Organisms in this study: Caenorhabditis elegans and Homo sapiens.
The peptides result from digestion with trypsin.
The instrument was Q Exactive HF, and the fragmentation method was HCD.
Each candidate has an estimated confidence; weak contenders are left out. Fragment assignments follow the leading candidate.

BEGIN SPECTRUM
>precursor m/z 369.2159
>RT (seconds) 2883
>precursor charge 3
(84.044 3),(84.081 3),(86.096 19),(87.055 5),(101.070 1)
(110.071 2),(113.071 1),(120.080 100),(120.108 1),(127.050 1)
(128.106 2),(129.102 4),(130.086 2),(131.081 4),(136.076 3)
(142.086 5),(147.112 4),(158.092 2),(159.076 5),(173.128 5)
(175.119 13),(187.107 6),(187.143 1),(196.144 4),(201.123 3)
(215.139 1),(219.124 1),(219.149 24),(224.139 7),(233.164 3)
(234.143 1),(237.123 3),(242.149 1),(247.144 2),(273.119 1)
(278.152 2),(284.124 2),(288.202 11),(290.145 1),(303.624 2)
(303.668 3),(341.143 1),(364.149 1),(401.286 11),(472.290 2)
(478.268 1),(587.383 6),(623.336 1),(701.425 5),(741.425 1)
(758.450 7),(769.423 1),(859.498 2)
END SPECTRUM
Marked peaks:
175.119 → y1 +R
288.202 → y2 +L
401.286 → y3 +I
587.383 → y4 +K(+58.01)
701.425 → y5 +N
758.450 → y6 +G
859.498 → y7 +T
247.144 → b2 +FV
158.092 → y1-NH3
741.425 → y6-NH3
219.149 → a2
131.081 → internal TG-CO
159.076 → internal TG
173.128 → internal VT-CO
201.123 → internal VT
273.119 → internal TGN
86.096 → immonium L/I
87.055 → immonium N
120.080 → immonium F
Suggested sequence: FVTGNK(+58.01)ILR
Certainty: favoured